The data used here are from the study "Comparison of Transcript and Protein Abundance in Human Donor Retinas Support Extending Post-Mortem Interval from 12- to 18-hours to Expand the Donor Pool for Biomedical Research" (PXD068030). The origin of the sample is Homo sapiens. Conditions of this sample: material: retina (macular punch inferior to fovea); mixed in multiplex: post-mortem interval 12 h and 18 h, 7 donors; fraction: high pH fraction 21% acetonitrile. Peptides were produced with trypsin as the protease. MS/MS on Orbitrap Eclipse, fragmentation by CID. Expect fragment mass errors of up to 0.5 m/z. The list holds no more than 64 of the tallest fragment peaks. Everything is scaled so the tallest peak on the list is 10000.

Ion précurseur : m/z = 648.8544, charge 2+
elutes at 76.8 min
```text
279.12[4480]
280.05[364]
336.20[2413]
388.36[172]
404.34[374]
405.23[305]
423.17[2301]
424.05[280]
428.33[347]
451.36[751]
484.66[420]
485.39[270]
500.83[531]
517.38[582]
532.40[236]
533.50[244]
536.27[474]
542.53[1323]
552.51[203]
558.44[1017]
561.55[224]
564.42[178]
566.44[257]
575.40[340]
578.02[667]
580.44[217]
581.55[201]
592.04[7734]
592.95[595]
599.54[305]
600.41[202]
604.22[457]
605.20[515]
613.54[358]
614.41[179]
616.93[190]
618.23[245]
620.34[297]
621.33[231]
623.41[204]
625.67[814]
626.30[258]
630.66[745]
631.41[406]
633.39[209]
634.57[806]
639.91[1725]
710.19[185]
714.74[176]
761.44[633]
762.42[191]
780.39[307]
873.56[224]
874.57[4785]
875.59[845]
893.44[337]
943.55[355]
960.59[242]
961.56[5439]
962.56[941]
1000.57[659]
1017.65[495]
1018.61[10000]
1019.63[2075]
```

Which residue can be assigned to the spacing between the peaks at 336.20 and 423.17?
The match is serine (S): gap 86.97, residue mass 87.03.

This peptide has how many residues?
Residues: 9.

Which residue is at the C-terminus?
Tyrosine (Y).

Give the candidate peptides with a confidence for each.
[TMTpro]-VIEDLSGPY
How sure: 99%

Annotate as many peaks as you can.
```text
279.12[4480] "y2"
280.05[364] "n/a"
336.20[2413] "y3"
388.36[172] "n/a"
404.34[374] "b1"
405.23[305] "n/a"
423.17[2301] "y4"
424.05[280] "y4 13C"
428.33[347] "n/a"
451.36[751] "n/a"
484.66[420] "n/a"
485.39[270] "n/a"
500.83[531] "n/a"
517.38[582] "b2"
532.40[236] "n/a"
533.50[244] "n/a"
536.27[474] "y5"
542.53[1323] "n/a"
552.51[203] "n/a"
558.44[1017] "n/a"
561.55[224] "n/a"
564.42[178] "n/a"
566.44[257] "n/a"
575.40[340] "n/a"
578.02[667] "n/a"
580.44[217] "n/a"
581.55[201] "n/a"
592.04[7734] "n/a"
592.95[595] "n/a"
599.54[305] "n/a"
600.41[202] "n/a"
604.22[457] "n/a"
605.20[515] "n/a"
613.54[358] "n/a"
614.41[179] "n/a"
616.93[190] "n/a"
618.23[245] "n/a"
620.34[297] "n/a"
621.33[231] "n/a"
623.41[204] "n/a"
625.67[814] "n/a"
626.30[258] "n/a"
630.66[745] "n/a"
631.41[406] "n/a"
633.39[209] "y6-H2O"
634.57[806] "n/a"
639.91[1725] "p-H2O++"
710.19[185] "n/a"
714.74[176] "n/a"
761.44[633] "b4"
762.42[191] "n/a"
780.39[307] "y7"
873.56[224] "n/a"
874.57[4785] "b5"
875.59[845] "b5 13C"
893.44[337] "y8"
943.55[355] "b6-H2O"
960.59[242] "n/a"
961.56[5439] "b6"
962.56[941] "b6 13C"
1000.57[659] "b7-H2O"
1017.65[495] "n/a"
1018.61[10000] "b7"
1019.63[2075] "b7 13C"
```